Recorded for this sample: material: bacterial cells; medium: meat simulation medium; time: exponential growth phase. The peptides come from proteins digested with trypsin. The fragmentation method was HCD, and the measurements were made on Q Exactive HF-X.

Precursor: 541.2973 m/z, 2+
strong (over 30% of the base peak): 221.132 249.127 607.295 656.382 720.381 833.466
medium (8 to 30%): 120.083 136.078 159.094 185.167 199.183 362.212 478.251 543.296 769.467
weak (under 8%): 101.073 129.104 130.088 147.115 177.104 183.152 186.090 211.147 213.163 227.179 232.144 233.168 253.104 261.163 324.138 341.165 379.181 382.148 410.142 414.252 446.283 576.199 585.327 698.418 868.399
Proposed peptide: TFIIEVM[Oxidation]GR (prob. 99%)
Mods: oxidation on M7; Chemical formula: C48H80N12O14S; Precursor error: +15.0 ppm; Explained intensity: 82%; Bond coverage: 6 of 8; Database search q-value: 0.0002; Measured neutral mass: 1080.580 Da; Order not shown by the fragments: T1-F2, G8-R9
What each peak is: 120.083 (imm. F), 199.183 (internal II-CO), 221.132 (a2), 227.179 (internal II), 232.144 (y2), 233.168 (internal FI-CO), 249.127 (b2), 261.163 (internal FI), 362.212 (b3), 379.181 (y3), 414.252 (y4-CH4SO), 478.251 (y4), 543.296 (y5-CH4SO), 607.295 (y5), 656.382 (y6-CH4SO), 720.381 (y6), 769.467 (y7-CH4SO), 833.466 (y7)